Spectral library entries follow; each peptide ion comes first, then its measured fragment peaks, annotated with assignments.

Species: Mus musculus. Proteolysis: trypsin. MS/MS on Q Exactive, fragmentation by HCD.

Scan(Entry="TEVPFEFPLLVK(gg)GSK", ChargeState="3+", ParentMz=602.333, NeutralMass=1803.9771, MZ=[129.10, 169.10, 169.13, 183.15, 185.09, 185.16, 199.18, 203.10, 211.14, 213.16, 217.13, 227.17, 231.10, 245.13, 271.14, 291.17, 319.11, 330.17, 374.17, 375.17, 478.30, 521.24, 533.30, 545.28, 632.37, 692.37, 703.33, 738.41, 745.45, 816.45, 858.54, 879.45, 931.49, 955.60, 978.51, 1102.66, 1231.70], height=[16, 5, 5, 6, 5, 18, 23, 49, 8, 8, 27, 20, 100, 23, 5, 5, 7, 8, 54, 5, 20, 25, 21, 6, 29, 5, 7, 10, 31, 5, 8, 15, 9, 50, 6, 7, 18], label=["y1-H2O", "", "", "internal-PL-CO", "", "internal-LV-CO", "internal-LL-CO", "a2", "internal-PL", "internal-LV", "internal-PF-CO", "internal-LL", "b2", "internal-PF", "", "y3", "", "b3", "internal-PFE", "", "y8(2+)", "internal-PFEF", "y4", "", "y5", "", "b6", "y12(2+)", "y6", "", "y7", "", "", "y8", "", "y9", "y10"])
Assignment confidence: very high, 99%

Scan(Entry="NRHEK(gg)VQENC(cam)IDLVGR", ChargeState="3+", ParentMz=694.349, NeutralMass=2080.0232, MZ=[158.31, 175.12, 232.14, 271.15, 331.21, 390.20, 408.21, 425.74, 439.73, 444.29, 445.72, 503.76, 504.26, 537.25, 554.28, 559.32, 568.28, 616.79, 625.31, 648.76, 650.66, 655.08, 655.33, 656.34, 666.09, 666.34, 672.41, 678.82, 682.66, 683.33, 688.67, 689.01, 696.81, 705.32, 761.86, 779.38, 819.38, 819.87, 832.43, 878.46, 946.48, 1075.52, 1187.53, 1203.57], height=[9, 10, 20, 16, 15, 92, 20, 87, 41, 46, 15, 17, 21, 55, 15, 100, 16, 19, 42, 11, 14, 39, 14, 18, 20, 13, 74, 13, 13, 16, 35, 49, 15, 16, 19, 36, 15, 15, 67, 36, 67, 80, 14, 56], label=["", "y1", "y2", "b2", "y3", "b5(2+)", "b3", "", "b6(2+)", "y4", "", "b7(2+)", "b7(2+) 13C", "b4", "", "y5", "b8(2+)", "b9-NH3(2+)", "b9(2+)", "", "", "", "", "y15(3+)", "", "", "y6", "", "", "", "precursor-NH3(3+)", "precursor-NH3(3+) 13C", "b10-NH3(2+)", "b10(2+)", "b11(2+)", "b5", "b12(2+)", "", "y7", "b6", "y8", "y9", "", "y10"])
Assignment confidence: very high, 99%

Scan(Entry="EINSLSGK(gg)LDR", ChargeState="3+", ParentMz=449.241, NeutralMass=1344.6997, MZ=[101.07, 102.06, 110.07, 115.05, 120.08, 129.07, 129.10, 136.08, 141.10, 147.11, 155.08, 169.13, 173.13, 174.09, 175.12, 184.07, 197.13, 201.12, 202.08, 215.14, 225.12, 232.14, 233.16, 244.16, 270.14, 271.14, 272.17, 290.15, 294.68, 297.16, 298.14, 315.17, 323.19, 338.19, 339.17, 347.17, 351.70, 363.02, 366.70, 377.19, 386.21, 387.20, 392.72, 395.21, 403.23, 408.19, 426.20, 441.05, 451.76, 476.21, 486.76, 487.27, 490.27, 494.26, 495.27, 500.27, 515.77, 589.29, 645.37, 702.39, 732.40, 789.42, 876.46, 902.49], height=[13, 13, 19, 15, 37, 30, 29, 15, 12, 5, 5, 6, 100, 15, 40, 6, 98, 24, 16, 48, 13, 15, 6, 5, 4, 6, 4, 21, 10, 6, 5, 11, 23, 16, 10, 5, 26, 11, 23, 13, 6, 5, 4, 28, 45, 16, 5, 5, 11, 15, 13, 26, 10, 11, 11, 4, 6, 6, 14, 34, 12, 83, 12, 12], label=["", "a1", "", "", "", "", "", "", "", "", "", "", "", "", "y1", "", "", "", "", "a2", "b2-H2O", "", "", "", "", "", "", "y2", "", "internal-INS-H2O", "", "internal-INS", "y4(2+)", "", "b3-H2O", "", "y5(2+)", "", "", "", "y3-NH3", "internal-SGK(gg)", "", "y6(2+)", "y3", "", "b4-H2O", "", "y7(2+)", "", "y8-NH3(2+)", "", "", "", "y8(2+)", "", "", "", "y4", "y5", "", "y6", "", ""])
Assignment confidence: very high, 99%

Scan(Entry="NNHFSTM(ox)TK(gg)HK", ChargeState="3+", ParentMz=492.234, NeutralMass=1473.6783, MZ=[110.07, 115.05, 120.08, 129.10, 130.09, 147.11, 175.12, 184.07, 195.04, 212.07, 266.16, 284.17, 285.13, 349.13, 366.15, 416.20, 430.21, 436.21, 451.89, 452.49, 457.54, 458.22, 459.22, 459.55, 461.55, 461.88, 464.01, 465.23, 471.24, 480.55, 486.23, 486.56, 486.63, 526.31, 555.27, 581.35, 591.80, 623.80, 627.36, 730.99, 898.47], height=[100, 18, 11, 32, 16, 17, 33, 40, 17, 37, 18, 63, 11, 38, 20, 42, 16, 15, 13, 13, 18, 12, 20, 12, 16, 17, 12, 41, 12, 41, 17, 25, 15, 19, 39, 16, 17, 36, 47, 15, 12], label=["immonium H", "", "immonium F", "y1-H2O", "y1-NH3", "y1", "", "", "", "b2-NH3", "y2-H2O", "y2", "internal-HF", "b3-NH3", "b3", "y9(3+)", "", "", "", "", "", "", "", "", "", "", "", "", "", "", "precursor-H2O(3+)", "precursor-NH3(3+)", "", "y3", "y8(2+)", "", "", "", "y4", "", ""])
Assignment confidence: very high, 99%

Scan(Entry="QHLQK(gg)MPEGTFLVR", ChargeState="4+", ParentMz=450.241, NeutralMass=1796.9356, MZ=[129.10, 133.09, 136.08, 141.10, 142.10, 147.11, 158.09, 173.13, 175.12, 177.11, 185.16, 199.11, 199.18, 220.12, 221.10, 221.13, 227.10, 233.16, 248.11, 249.10, 257.16, 261.16, 266.12, 267.67, 274.19, 284.12, 362.18, 365.70, 367.16, 371.23, 379.21, 385.70, 387.27, 393.72, 394.21, 402.73, 459.76, 462.25, 486.24, 489.26, 490.24, 506.28, 507.27, 508.26, 524.29, 534.26, 534.34, 538.97, 544.24, 544.77, 618.31, 635.38, 657.32, 674.40, 675.33, 692.41, 731.85, 732.39, 788.41, 803.45, 821.45, 863.43, 900.49, 918.50], height=[9, 11, 12, 7, 3, 8, 8, 3, 48, 4, 8, 20, 25, 4, 8, 8, 30, 16, 14, 38, 11, 10, 14, 7, 73, 14, 13, 4, 9, 17, 18, 4, 100, 7, 15, 3, 8, 4, 4, 11, 17, 4, 16, 7, 8, 4, 68, 7, 4, 4, 4, 4, 4, 13, 8, 20, 4, 4, 4, 13, 3, 4, 12, 9], label=["", "", "", "", "", "", "y1-NH3", "", "y1", "", "", "internal-PE-CO", "", "", "", "", "internal-PE", "internal-FL-CO", "b2-H2O", "b2-NH3", "y2-NH3", "internal-FL", "b2", "y4(2+)", "y2", "internal-PEG", "b3-NH3", "", "", "", "b3", "", "y3", "", "", "", "y8(2+)", "", "", "b7(2+)", "b4-NH3", "", "b4", "", "", "", "y4", "", "", "b8-H2O(2+)", "", "y5", "", "y6-H2O", "", "y6", "", "b5-NH3", "", "y7-H2O", "y7", "b6-NH3", "y8-H2O", "y8"])
Assignment confidence: very high, 99%